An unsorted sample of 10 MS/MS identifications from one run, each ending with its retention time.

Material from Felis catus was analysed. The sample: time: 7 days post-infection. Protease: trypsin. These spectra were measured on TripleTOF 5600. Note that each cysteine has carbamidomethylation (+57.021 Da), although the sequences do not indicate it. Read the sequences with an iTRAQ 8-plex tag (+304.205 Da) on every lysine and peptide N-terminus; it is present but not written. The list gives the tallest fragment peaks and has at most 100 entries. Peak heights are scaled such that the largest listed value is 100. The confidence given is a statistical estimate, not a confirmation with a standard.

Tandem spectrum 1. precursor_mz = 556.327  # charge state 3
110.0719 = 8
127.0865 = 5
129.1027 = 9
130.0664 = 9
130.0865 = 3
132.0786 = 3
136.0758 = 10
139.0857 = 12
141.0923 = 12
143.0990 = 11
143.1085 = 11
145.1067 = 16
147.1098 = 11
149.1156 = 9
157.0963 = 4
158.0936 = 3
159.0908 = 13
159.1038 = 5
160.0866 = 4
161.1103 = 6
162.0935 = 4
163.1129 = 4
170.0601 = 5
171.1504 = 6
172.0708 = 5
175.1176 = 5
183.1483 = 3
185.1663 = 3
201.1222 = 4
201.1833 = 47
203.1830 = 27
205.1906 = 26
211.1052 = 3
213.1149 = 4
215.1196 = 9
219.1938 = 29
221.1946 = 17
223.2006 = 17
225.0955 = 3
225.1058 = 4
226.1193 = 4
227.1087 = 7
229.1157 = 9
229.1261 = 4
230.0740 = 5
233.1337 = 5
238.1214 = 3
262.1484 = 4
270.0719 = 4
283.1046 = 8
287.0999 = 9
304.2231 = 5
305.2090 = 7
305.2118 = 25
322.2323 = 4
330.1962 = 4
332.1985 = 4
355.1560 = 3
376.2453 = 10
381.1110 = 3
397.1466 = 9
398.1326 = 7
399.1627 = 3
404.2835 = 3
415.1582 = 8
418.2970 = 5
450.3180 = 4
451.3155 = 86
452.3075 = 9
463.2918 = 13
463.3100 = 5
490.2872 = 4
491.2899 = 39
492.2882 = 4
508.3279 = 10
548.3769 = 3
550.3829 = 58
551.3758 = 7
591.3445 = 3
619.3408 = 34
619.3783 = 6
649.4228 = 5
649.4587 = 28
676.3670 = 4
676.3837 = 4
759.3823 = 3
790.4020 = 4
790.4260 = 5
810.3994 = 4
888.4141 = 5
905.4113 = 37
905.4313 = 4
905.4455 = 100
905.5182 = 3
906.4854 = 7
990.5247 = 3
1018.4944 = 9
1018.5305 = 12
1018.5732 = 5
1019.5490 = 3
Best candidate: WQGNDIVVK, near certain
Assignments:
  159.0908 imm. W
  287.0999 int. GND
  305.2118 tag ion
  415.1582 int. QGND
  451.3155 y1+
  463.2918 a1+
  491.2899 b1+
  550.3829 y2+
  591.3445 a2+
  619.3408 b2+
  649.4587 y3+
  676.3670 b3+
  790.4260 b4+
  888.4141 b5-NH3+
  905.4455 b5+
  990.5247 a6+
  1018.5305 b6+
Recorded at 25.9 min

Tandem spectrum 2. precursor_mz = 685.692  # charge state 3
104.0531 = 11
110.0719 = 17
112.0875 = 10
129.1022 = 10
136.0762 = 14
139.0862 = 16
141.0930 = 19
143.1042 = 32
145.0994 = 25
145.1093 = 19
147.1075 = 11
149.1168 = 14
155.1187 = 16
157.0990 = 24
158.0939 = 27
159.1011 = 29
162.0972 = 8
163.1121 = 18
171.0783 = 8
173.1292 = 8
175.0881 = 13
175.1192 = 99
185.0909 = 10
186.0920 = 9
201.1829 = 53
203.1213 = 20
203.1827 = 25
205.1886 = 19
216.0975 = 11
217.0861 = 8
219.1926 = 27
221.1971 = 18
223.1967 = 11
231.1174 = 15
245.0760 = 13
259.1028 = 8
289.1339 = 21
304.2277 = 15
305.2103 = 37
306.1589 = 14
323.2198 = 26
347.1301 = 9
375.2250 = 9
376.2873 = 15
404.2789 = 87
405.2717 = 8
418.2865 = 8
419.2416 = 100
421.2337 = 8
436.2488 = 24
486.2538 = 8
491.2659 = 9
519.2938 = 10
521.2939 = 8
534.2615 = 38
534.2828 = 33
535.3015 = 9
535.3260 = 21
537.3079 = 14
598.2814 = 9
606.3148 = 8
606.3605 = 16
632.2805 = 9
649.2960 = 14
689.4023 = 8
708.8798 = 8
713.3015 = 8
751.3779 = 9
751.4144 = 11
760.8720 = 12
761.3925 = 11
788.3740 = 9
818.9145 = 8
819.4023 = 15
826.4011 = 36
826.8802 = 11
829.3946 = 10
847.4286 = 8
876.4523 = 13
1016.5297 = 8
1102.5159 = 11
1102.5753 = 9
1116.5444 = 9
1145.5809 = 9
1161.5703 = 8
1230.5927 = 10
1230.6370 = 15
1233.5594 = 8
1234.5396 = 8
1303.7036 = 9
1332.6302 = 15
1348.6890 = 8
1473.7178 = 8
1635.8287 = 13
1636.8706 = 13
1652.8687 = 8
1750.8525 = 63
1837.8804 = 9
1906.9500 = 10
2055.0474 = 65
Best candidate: VMATTGGTNLRDDIMR, near certain
Assignments:
  104.0531 imm. M
  112.0875 imm. R-NH3
  158.0939 y1-NH3+
  175.1192 y1+
  216.0975 int. TGG
  289.1339 y2-NH3+
  305.2103 tag ion
  306.1589 y2+
  376.2873 a1+
  404.2789 b1+
  419.2416 y3+
  534.2615 y4+
  535.3260 b2+
  606.3605 b3+
  632.2805 y5-NH3+
  649.2960 y5+
  689.4023 b4-H2O+
  760.8720 y14++
  761.3925 b12++
  788.3740 y6-NH3+
  818.9145 b13++
  826.4011 y15++
  1116.5444 y9-NH3+
  1230.5927 y11-NH3+
  1348.6890 y12+
  2055.0474 precursor+
Recorded at 27.1 min

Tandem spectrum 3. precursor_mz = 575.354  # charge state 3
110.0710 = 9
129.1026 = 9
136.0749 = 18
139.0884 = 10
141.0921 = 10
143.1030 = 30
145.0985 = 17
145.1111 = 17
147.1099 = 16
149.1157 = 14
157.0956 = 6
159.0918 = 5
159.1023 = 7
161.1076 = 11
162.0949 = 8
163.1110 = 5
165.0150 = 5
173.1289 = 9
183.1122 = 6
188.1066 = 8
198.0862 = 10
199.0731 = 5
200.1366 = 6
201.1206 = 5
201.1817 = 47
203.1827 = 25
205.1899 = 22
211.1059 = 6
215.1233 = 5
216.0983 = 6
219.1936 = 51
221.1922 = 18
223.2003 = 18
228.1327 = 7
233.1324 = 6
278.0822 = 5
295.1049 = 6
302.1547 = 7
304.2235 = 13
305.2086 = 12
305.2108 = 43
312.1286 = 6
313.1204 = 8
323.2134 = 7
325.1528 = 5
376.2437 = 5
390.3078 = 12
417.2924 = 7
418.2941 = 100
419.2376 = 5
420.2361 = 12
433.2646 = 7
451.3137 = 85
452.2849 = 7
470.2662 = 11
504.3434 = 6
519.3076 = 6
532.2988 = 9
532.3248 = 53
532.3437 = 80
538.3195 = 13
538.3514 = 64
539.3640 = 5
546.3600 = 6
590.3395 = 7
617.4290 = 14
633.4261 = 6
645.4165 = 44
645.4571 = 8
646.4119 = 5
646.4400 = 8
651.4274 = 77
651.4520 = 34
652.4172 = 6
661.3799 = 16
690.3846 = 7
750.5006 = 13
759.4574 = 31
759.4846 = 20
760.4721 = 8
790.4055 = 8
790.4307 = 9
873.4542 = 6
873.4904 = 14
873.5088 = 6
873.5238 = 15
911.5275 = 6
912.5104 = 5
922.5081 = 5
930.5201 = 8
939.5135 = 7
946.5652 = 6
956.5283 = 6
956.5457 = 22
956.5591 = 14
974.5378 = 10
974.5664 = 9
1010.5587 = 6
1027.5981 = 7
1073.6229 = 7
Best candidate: LNLNNTVLSK, near certain
Assignments:
  305.2108 tag ion
  390.3078 a1+
  418.2941 b1+
  451.3137 y1+
  504.3434 a2+
  532.3437 b2+
  538.3514 y2+
  617.4290 a3+
  633.4261 y3-H2O+
  645.4165 b3+
  651.4274 y3+
  750.5006 y4+
  759.4574 b4+
  873.5088 b5+
  946.5652 a6+
  956.5457 b6-H2O+
  974.5664 b6+
  1073.6229 b7+
Recorded at 27.9 min

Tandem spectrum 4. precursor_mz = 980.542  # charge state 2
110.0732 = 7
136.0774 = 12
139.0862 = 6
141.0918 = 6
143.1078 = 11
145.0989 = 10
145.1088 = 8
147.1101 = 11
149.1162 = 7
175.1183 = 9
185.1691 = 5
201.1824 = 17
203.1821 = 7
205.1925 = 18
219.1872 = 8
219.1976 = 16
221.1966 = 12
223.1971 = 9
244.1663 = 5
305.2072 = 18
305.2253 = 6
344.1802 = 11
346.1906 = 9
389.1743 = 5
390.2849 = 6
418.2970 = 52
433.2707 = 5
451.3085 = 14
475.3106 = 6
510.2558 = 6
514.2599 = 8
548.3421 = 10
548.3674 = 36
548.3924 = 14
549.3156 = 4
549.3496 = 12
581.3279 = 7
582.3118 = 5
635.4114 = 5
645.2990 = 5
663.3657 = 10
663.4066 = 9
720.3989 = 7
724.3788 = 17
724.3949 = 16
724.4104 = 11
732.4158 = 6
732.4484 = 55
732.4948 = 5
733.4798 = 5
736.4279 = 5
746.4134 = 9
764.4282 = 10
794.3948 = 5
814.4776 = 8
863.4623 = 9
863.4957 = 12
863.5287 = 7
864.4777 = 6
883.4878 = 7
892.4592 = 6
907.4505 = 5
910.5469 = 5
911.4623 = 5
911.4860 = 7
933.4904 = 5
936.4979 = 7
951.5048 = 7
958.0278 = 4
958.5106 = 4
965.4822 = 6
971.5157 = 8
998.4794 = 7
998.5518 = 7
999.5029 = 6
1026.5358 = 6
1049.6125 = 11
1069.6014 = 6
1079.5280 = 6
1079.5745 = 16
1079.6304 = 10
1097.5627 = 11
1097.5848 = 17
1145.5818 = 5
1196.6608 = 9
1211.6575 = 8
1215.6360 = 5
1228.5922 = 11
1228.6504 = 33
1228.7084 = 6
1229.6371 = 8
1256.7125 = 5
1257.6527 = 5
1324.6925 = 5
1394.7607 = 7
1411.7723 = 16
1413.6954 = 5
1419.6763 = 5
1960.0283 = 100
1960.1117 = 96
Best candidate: IMNTFSVMPSPK, near certain
Assignments:
  418.2970 b1+
  548.3674 y2+
  635.4114 y3+
  732.4484 y4+
  736.4279 a4+
  746.4134 b4-H2O+
  764.4282 b4+
  863.4957 y5+
  911.4860 b5+
  1049.6125 y7+
  1069.6014 a7+
  1079.5745 b7-H2O+
  1097.5848 b7+
  1196.6608 y8+
  1228.6504 b8+
  1411.7723 y10+
Recorded at 34.4 min

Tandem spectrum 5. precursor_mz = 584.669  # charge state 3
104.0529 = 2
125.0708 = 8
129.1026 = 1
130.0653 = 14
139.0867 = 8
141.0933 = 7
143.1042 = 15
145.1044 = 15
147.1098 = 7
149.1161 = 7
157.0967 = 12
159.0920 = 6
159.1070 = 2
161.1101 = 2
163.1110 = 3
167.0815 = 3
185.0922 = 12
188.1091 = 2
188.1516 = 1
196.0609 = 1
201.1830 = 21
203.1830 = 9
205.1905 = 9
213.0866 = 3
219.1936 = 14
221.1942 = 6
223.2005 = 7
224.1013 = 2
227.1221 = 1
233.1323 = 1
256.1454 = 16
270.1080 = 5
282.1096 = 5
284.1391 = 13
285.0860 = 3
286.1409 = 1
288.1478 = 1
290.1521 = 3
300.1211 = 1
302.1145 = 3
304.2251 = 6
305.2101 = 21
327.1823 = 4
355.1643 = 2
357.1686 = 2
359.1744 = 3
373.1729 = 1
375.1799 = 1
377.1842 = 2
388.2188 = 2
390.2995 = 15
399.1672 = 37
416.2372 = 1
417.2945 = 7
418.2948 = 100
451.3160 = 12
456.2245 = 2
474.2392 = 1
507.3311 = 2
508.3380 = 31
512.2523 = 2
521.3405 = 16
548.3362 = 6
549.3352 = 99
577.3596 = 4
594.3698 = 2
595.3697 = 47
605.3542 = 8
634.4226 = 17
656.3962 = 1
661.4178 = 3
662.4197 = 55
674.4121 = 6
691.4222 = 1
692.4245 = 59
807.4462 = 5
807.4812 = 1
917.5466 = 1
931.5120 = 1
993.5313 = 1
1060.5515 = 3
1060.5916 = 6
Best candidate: IMLPWDPSGK, near certain
Assignments:
  104.0529 imm. M
  157.0967 int. PS-CO
  159.0920 imm. W
  167.0815 int. PS-H2O
  185.0922 int. PS
  213.0866 int. DP
  256.1454 int. PW-CO
  284.1391 int. PW
  302.1145 int. WD
  305.2101 tag ion
  390.2995 a1+
  399.1672 int. PWD
  418.2948 b1+
  451.3160 y1+
  508.3380 y2+
  512.2523 int. LPWD
  521.3405 a2+
  549.3352 b2+
  577.3596 y3-H2O+
  595.3697 y3+
  634.4226 a3+
  662.4197 b3+
  674.4121 y4-H2O+
  692.4245 y4+
  807.4462 y5+
  993.5313 y6+
Recorded at 35.9 min

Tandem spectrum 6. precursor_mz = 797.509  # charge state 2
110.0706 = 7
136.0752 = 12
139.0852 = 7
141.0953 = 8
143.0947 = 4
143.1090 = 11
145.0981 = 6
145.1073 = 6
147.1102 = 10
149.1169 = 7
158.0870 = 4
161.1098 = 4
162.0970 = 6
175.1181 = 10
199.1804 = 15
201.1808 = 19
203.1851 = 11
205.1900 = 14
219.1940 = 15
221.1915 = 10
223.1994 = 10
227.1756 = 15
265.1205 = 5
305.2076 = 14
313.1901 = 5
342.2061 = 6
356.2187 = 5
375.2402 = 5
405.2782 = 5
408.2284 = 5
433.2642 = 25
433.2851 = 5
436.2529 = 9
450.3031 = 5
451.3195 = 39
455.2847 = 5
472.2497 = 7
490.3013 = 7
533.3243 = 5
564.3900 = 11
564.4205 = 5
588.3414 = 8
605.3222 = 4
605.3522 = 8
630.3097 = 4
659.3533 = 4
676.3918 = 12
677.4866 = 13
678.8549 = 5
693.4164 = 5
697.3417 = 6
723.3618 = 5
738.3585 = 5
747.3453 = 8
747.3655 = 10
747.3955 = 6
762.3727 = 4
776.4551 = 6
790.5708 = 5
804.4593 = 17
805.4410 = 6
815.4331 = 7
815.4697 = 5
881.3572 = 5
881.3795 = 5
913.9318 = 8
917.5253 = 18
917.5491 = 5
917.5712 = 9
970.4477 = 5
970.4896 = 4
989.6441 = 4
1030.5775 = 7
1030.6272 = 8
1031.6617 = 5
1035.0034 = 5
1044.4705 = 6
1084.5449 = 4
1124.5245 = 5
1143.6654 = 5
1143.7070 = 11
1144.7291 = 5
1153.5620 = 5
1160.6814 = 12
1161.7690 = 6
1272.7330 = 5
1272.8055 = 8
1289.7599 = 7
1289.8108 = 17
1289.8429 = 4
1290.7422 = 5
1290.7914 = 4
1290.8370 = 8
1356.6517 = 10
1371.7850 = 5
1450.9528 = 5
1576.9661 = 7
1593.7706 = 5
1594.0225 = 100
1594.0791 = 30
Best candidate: QTAAQLILK, near certain
Assignments:
  405.2782 a1+
  433.2642 b1+
  451.3195 y1+
  605.3522 b3+
  676.3918 b4+
  677.4866 y3+
  776.4551 a5+
  790.5708 y4+
  804.4593 b5+
  917.5253 b6+
  1030.6272 b7+
  1143.7070 b8+
  1144.7291 y8-NH3+
  1161.7690 y8+
  1594.0225 precursor+
Recorded at 27.1 min

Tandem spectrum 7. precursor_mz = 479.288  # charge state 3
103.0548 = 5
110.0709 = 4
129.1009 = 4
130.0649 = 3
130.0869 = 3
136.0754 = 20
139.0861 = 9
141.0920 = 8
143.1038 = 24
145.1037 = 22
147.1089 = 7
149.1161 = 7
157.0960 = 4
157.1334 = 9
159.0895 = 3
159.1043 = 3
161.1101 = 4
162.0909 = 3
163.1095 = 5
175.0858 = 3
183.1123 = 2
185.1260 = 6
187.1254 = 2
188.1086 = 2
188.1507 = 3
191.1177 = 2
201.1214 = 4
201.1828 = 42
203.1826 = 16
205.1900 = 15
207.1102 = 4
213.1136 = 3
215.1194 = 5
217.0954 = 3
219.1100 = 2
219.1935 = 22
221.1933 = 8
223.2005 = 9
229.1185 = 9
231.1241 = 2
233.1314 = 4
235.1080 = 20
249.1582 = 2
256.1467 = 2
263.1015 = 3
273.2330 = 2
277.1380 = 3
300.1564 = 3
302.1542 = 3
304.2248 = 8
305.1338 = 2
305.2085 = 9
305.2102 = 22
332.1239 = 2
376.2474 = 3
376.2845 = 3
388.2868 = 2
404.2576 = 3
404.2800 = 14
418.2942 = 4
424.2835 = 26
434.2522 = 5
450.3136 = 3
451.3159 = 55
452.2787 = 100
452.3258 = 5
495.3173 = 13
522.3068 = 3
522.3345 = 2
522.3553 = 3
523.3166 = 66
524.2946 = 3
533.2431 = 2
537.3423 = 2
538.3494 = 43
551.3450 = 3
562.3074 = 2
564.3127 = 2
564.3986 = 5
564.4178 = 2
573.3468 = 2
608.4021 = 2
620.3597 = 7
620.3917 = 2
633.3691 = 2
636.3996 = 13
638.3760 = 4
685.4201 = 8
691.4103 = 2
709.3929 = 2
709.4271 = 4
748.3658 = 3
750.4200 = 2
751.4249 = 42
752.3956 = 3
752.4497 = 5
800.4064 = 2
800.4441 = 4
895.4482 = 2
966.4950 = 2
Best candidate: FALDFSK, very likely
Assignments:
  157.1334 int. AL-CO
  185.1260 int. AL
  201.1214 int. LD-CO
  207.1102 int. FS-CO
  217.0954 int. FS-H2O
  229.1185 int. LD
  235.1080 int. FS
  263.1015 int. DF
  300.1564 int. ALD
  305.2102 tag ion
  424.2835 a1+
  451.3159 y1+
  452.2787 b1+
  495.3173 a2+
  523.3166 b2+
  538.3494 y2+
  608.4021 a3+
  636.3996 b3+
  685.4201 y3+
  751.4249 b4+
  800.4441 y4+
Recorded at 31.0 min

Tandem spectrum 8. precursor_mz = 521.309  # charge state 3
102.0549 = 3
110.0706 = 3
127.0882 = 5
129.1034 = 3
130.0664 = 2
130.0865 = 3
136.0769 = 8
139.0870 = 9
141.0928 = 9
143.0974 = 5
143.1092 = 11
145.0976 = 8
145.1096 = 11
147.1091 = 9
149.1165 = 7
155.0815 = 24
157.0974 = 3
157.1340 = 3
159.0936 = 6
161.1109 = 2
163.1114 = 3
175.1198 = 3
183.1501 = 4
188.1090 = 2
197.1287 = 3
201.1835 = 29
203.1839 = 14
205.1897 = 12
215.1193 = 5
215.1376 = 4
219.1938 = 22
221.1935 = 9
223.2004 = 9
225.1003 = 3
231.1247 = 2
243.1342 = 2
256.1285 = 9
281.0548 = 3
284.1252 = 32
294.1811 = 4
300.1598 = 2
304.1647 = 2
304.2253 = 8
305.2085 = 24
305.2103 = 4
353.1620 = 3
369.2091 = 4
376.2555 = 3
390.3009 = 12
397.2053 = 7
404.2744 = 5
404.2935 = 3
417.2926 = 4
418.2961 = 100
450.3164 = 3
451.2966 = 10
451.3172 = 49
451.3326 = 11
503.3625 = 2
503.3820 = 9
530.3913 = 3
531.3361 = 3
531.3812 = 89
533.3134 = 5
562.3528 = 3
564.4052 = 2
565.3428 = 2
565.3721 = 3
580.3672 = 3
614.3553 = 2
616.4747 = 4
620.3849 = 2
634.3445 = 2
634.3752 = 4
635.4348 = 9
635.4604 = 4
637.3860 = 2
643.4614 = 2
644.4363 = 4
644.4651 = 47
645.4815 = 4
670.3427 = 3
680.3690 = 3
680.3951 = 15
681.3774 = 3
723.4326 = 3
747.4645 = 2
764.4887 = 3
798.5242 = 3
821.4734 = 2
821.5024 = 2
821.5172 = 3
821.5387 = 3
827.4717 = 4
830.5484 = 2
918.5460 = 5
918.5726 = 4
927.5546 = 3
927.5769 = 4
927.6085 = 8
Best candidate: LFDFVNAK, very likely
Assignments:
  390.3009 a1+
  418.2961 b1+
  451.3172 y1+
  565.3721 b2+
  680.3951 b3+
  827.4717 b4+
Recorded at 37.5 min

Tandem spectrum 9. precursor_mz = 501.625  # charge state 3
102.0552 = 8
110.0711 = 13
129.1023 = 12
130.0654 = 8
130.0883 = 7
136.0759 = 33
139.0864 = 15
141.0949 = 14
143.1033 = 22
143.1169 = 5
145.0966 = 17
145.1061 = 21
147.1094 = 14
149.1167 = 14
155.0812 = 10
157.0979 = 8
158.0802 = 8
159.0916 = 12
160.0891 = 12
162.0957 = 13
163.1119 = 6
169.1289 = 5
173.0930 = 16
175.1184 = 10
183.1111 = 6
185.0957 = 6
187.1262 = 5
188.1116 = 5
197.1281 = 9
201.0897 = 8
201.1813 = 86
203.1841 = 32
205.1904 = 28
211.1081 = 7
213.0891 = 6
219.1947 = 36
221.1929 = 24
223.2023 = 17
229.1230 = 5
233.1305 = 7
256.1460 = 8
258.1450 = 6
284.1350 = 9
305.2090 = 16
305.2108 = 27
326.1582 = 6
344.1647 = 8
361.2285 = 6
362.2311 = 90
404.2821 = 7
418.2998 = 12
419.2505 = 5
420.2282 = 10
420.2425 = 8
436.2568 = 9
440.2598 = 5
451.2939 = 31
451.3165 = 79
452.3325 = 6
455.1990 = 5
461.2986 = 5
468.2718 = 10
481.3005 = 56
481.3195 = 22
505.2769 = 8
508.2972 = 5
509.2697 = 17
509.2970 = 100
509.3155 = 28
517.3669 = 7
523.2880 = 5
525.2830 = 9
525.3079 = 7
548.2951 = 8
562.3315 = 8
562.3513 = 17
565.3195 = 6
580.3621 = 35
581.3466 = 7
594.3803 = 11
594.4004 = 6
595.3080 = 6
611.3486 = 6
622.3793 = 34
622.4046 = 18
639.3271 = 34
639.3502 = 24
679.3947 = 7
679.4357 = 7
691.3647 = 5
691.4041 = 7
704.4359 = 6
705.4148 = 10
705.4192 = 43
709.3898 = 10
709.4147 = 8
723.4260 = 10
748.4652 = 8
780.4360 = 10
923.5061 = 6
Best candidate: GFLTAEEK, near certain
Assignments:
  102.0552 imm. E
  305.2108 tag ion
  362.2311 b1+
  451.3165 y1+
  481.3005 a2+
  509.2970 b2+
  562.3513 y2-H2O+
  580.3621 y2+
  594.3803 a3+
  622.3793 b3+
  705.4192 b4-H2O+
  709.3898 y3+
  723.4260 b4+
  780.4360 y4+
  923.5061 b6+
Recorded at 24.3 min

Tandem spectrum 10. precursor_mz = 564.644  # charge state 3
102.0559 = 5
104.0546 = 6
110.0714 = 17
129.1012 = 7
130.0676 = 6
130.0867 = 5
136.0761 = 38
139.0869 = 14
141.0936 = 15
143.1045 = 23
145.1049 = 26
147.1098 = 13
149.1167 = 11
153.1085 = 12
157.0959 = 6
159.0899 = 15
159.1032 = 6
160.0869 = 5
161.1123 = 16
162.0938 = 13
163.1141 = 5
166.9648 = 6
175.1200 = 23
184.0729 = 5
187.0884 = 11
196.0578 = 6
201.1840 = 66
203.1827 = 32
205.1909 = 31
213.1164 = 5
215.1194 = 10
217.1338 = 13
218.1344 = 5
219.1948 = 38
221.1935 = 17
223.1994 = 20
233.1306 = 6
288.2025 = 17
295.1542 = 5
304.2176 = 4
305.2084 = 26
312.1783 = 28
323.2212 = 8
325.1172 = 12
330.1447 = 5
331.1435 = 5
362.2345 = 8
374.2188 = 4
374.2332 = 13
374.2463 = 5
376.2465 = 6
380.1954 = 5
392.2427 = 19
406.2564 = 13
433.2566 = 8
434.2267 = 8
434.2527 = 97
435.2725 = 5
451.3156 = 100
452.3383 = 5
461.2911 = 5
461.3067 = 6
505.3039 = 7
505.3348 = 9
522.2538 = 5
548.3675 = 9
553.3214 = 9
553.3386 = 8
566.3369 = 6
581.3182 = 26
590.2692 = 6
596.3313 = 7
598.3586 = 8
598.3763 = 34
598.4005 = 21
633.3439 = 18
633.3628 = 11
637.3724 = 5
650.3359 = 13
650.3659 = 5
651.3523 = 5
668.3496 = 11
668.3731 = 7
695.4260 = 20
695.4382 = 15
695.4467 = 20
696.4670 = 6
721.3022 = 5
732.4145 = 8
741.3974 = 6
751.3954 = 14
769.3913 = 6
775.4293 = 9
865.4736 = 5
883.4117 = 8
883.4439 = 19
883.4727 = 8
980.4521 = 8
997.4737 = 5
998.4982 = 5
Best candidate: EFSTNNPFK, near certain
Assignments:
  305.2084 tag ion
  406.2564 a1+
  434.2527 b1+
  451.3156 y1+
  553.3214 a2+
  581.3182 b2+
  598.3763 y2+
  650.3359 b3-H2O+
  668.3496 b3+
  695.4382 y3+
  741.3974 a4+
  751.3954 b4-H2O+
  769.3913 b4+
  883.4439 b5+
  980.4521 b6-NH3+
  997.4737 b6+
Recorded at 26.2 min